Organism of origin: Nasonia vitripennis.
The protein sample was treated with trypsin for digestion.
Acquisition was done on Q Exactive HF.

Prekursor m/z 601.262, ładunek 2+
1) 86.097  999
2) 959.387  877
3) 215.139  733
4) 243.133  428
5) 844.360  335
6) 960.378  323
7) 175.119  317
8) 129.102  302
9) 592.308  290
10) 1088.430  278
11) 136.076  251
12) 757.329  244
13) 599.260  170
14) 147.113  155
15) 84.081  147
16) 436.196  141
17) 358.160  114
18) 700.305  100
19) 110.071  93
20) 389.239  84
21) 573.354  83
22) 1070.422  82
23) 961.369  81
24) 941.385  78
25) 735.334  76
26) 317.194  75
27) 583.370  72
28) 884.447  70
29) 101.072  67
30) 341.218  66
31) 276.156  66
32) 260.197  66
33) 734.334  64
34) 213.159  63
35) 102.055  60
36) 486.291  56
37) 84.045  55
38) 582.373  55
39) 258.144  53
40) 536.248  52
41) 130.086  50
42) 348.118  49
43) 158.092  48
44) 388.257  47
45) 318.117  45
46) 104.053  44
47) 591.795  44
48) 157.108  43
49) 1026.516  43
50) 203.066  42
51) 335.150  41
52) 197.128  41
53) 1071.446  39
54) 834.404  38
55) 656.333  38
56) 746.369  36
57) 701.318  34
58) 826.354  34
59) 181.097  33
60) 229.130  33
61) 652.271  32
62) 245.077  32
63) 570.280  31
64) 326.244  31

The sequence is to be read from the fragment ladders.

The uncharged mass of the precursor at m/z 601.262 (2+) is 1200.509 Da.

From a start of water plus a proton (19.018), the y ions read from the C-terminal end:
y1 175.119: +156.101 = R
y2 335.150: +160.031 = C(+57.02)
y3 436.196: +101.046 = T
y4 599.260: +163.064 = Y
y5 700.305: +101.045 = T
y6 757.329: +57.024 = G
y7 844.360: +87.031 = S
y8 959.387: +115.027 = D
y9 1088.430: +129.043 = E
MH+ - last y ion: 113.09 = L/I

The b-ion series, read from the N-terminus, with a start of 1.007 (one proton):
b2 243.133: +242.126 = perhaps E + L/I, or K + N (order unknown)
b3 358.160: +115.027 = D

It matches IEDSGTYTC(cam)R, which is 1200.508 Da by calculation. Note that the steps do not separate L from I.

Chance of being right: 99%
Annotation: 84.045 is Imm-E-H2O | 86.097 is Imm-L/I | 102.055 is Imm-E | 136.076 is Imm-Y | 157.108 is y(1)-H2O+ | 158.092 is y(1)-NH3+ | 175.119 is y(1)+ | 203.066 is DS internal | 215.139 is a(2)+ | 243.133 is b(2)+ | 245.077 is ED internal | 335.150 is y(2)+ | 358.160 is b(3)+ | 436.196 is y(3)+ | 599.260 is y(4)+ | 700.305 is y(5)+ | 757.329 is y(6)+ | 826.354 is y(7)-H2O+ | 844.360 is y(7)+ | 941.385 is y(8)-H2O+ | 959.387 is y(8)+ | 1070.422 is y(9)-H2O+ | 1088.430 is y(9)+
Looks chimeric with: RLQEEVEAAR (2+), giving 317.194 is y(3)+ | 656.333 is b(5)+ | 884.447 is b(7)+ | 1026.516 is b(9)+